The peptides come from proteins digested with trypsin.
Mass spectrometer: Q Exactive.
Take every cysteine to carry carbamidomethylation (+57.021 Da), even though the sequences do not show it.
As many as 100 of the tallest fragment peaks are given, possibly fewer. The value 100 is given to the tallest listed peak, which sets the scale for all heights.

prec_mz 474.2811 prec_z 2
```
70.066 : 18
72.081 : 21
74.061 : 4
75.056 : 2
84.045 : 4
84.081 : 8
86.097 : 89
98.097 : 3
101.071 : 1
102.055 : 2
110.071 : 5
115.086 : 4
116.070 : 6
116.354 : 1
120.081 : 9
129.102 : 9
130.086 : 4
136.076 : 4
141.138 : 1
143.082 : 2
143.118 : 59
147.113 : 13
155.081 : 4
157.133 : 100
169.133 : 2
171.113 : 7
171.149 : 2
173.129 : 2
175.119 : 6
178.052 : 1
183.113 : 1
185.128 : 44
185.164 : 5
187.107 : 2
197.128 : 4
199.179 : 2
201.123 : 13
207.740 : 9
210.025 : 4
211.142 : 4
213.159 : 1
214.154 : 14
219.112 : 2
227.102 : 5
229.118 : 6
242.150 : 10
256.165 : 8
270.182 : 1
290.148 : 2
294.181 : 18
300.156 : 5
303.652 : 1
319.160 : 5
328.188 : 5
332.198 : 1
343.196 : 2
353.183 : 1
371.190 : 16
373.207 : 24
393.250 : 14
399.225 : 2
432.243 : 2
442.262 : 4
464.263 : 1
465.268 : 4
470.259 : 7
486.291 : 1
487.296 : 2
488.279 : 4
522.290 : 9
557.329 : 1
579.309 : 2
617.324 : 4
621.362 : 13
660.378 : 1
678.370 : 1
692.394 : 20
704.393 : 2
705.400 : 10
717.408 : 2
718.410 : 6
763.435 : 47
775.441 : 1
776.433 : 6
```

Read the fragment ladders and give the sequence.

With a charge of 2+, the precursor at m/z 474.2811 amounts to 946.548 Da as a neutral molecule.

Stepping through the y ions from the C-terminus, beginning from water plus a proton (19.018):
y1 147.113: +128.095 = K
y2 294.181: +147.068 = F
y3 393.250: +99.069 = V
y4 522.290: +129.040 = E
y5 621.362: +99.072 = V
y6 692.394: +71.032 = A
y7 763.435: +71.041 = A
The gap from the last y ion to the whole peptide (MH+) is 184.12, which corresponds to a gap that could be A + L/I

b-ion ladder, read starting at the N-terminus, from a single proton (1.007):
b2 185.128: +184.121 = a gap that could be A + L/I
b3 256.165: +71.037 = A

Reading, N- to C-terminus: <gap 184.121>AAVEVFK (unresolved stretches are given as masses).

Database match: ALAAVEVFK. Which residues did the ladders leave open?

The gap of 184.121 is AL, calculated 184.121.
The whole peptide comes to 946.549 Da, against 946.548 measured.

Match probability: 99%
Fragment annotation: V immonium = 72.081 | E-H2O immonium = 84.045 | K-NH3 immonium = 84.081 | L/I immonium = 86.097 | E immonium = 102.055 | int(AA-CO) = 115.086 | F immonium = 120.081 | y1-H2O = 129.102 | y1-NH3 = 130.086 | int(AA) = 143.082 | int(AV-CO) = 143.118 | y1 = 147.113 | a2 = 157.133 | int(AV) = 171.113 | b2 = 185.128 | int(VE-CO) = 201.123 | int(VE) = 229.118 | int(AAV) = 242.150 | b3 = 256.165 | y2 = 294.181 | int(AVE) = 300.156 | int(VEV) = 328.188 | int(AAVE) = 371.190 | y3 = 393.250 | int(AVEV) = 399.225 | y4 = 522.290 | y5 = 621.362 | y6 = 692.394 | y7 = 763.435